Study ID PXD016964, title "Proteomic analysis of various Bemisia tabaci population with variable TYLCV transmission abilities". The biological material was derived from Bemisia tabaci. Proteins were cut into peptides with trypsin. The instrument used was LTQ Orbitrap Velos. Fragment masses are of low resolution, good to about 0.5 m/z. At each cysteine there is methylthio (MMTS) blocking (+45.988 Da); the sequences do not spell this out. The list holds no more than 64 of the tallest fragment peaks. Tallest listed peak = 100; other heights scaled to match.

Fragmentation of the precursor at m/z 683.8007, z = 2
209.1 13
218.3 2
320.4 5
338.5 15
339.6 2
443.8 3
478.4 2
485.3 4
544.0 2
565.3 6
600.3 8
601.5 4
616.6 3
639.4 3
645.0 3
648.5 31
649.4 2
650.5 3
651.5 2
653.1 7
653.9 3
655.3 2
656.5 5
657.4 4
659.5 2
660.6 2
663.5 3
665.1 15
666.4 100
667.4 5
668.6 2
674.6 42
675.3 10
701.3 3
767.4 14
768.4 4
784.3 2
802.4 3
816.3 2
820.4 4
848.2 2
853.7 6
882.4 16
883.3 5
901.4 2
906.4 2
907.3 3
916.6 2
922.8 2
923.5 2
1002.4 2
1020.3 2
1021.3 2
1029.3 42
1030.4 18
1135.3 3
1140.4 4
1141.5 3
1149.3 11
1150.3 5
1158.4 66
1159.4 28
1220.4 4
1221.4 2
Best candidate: AHEFDTTSMEAK - 0.99
Formula: C57H87N15O22S
Calculated monoisotopic mass: 1365.5871 Da
Bond coverage: 11 of 11
Source protein: Small ribosomal subunit protein uS15m (BEMITA_LOCUS11334, A0A9P0AGZ5)
Residues: 122-133
Species: Bemisia tabaci
Precursor neutral mass: 1365.587 Da
Order not fixed by the main ion series: none
Fragment matches: 218.3 = y2+, 478.4 = y4+, 565.3 = y5+, 666.4 = y6+, 767.4 = y7+, 882.4 = y8+, 1029.3 = y9+, 1158.4 = y10+, 648.5 = y11++, 209.1 = b2+, 338.5 = b3+, 485.3 = b4+, 600.3 = b5+, 701.3 = b6+, 802.4 = b7+, 1020.3 = b9+, 1149.3 = b10+, 1220.4 = b11+, 1140.4 = y10-H2O+, 784.3 = b7-H2O+, 1002.4 = b9-H2O+, 674.6 = parent-H2O++, 667.4 = y6+ isotope, 768.4 = y7+ isotope, 883.3 = y8+ isotope, 1021.3 = b9+ isotope, 1030.4 = y9+ isotope, 1150.3 = b10+ isotope, 1159.4 = y10+ isotope, 1221.4 = b11+ isotope